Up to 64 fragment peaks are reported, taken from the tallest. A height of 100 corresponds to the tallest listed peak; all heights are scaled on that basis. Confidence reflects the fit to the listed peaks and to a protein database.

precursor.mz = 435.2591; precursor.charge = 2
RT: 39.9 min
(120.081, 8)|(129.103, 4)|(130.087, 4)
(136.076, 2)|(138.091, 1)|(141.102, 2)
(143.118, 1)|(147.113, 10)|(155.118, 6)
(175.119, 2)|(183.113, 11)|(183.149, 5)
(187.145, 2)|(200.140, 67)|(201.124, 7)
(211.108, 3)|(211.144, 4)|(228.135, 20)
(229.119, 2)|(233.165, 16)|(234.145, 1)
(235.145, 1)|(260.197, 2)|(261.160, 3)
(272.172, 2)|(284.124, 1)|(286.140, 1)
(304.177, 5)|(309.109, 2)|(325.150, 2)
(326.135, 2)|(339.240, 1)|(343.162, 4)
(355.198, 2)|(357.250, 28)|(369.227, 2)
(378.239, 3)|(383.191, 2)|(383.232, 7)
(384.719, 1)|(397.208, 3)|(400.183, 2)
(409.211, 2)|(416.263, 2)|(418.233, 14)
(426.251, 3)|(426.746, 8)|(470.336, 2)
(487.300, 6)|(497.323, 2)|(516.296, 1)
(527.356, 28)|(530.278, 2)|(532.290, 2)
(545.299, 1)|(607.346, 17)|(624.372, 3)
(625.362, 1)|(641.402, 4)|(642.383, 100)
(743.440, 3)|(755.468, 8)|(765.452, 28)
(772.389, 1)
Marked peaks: 147.113 = y1, 260.197 = y2, 357.250 = y3, 470.336 = y4, 527.356 = y5, 642.383 = y6, 755.468 = y7, 378.239 = y7(2+), 228.135 = b2, 343.162 = b3, 400.183 = b4, 129.103 = y1-18, 130.087 = y1-17, 339.240 = y3-18, 625.362 = y6-17, 211.108 = b2-17, 325.150 = b3-18, 326.135 = b3-17, 200.140 = a2, 426.251 = prec-18(2+), 426.746 = prec-17(2+), 183.149 = internal-LP-28, 201.124 = internal-LN(+0.98)-28, 211.144 = internal-LP, 229.119 = internal-LN(+0.98), 286.140 = internal-LN(+0.98)G, 383.191 = internal-N(+0.98)GLP
Top candidate: NLN(+0.98)GLPIK (secure)
Modified residues: deamidation on N3 | Molecular formula: C39H68N10O12 | Explained intensity: 65% | Backbone bonds with an ion: 7 of 7 | From protein: Disks large-associated protein 5 (DLGAP5, Q15398) | Location: 404-411

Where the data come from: Taxon: Homo sapiens. Proteins were subjected to digestion with trypsin. Method used for fragmentation: HCD.